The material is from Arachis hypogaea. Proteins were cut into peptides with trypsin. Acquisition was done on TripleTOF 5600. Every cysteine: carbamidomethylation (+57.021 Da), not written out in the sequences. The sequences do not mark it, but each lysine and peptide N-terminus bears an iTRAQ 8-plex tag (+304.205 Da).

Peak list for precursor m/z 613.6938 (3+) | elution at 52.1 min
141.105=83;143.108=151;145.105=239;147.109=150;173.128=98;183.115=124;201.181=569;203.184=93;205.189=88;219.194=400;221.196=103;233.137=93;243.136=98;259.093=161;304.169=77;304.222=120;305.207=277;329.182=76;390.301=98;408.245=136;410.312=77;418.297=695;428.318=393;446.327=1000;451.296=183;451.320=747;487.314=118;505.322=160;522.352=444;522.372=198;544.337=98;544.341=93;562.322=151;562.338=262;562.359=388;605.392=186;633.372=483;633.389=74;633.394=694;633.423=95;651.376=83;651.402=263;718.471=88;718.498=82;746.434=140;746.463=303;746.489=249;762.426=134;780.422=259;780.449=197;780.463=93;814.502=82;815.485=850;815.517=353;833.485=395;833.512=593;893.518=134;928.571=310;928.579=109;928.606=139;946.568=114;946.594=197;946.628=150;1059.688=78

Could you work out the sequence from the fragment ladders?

At charge 3+, a precursor m/z of 613.6938 gives a neutral mass of 1838.060 Da.

y series, read from the C-terminus, beginning at water plus a proton (19.018):
y1 451.320: +432.302 = K(+304.21)
y2 522.352: +71.032 = A
y3 651.402: +129.050 = E
y4 780.449: +129.047 = E
y5 893.518: +113.069 = L/I
Beyond the last y ion, up to the whole peptide (MH+): 945.55 = an unread stretch

The b ions, taken from the N-terminus, build up from a proton (1.007):
b1 418.297: +417.290 = L/I with the terminal +304.21
b2 505.322: +87.025 = S
b3 562.359: +57.037 = G
b4 633.389: +71.030 = A
b5 746.463: +113.074 = L/I
b6 833.512: +87.049 = S
b7 946.594: +113.082 = L/I
b8 1059.688: +113.094 = L/I

The peptide assignment is LSGALSLIEEAK, for which the calculated mass is 1838.097 Da. The steps do not tell L from I, so the letters chosen there are not shown by the ladders.

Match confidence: 0.99
Fragment ions:
| m/z | ion |
|---|---|
| 451.320 | y1 +K |
| 522.352 | y2 +A |
| 651.402 | y3 +E |
| 780.449 | y4 +E |
| 893.518 | y5 +I |
| 418.297 | b1 +L |
| 505.322 | b2 +S |
| 562.359 | b3 +G |
| 633.389 | b4 +A |
| 746.463 | b5 +L |
| 833.512 | b6 +S |
| 946.594 | b7 +L |
| 1059.688 | b8 +I |
| 762.426 | y4-18 |
| 487.314 | b2-18 |
| 544.341 | b3-18 |
| 815.485 | b6-18 |
| 928.579 | b7-18 |
| 390.301 | a1 |
| 605.392 | a4 |
| 329.182 | SGAL internal |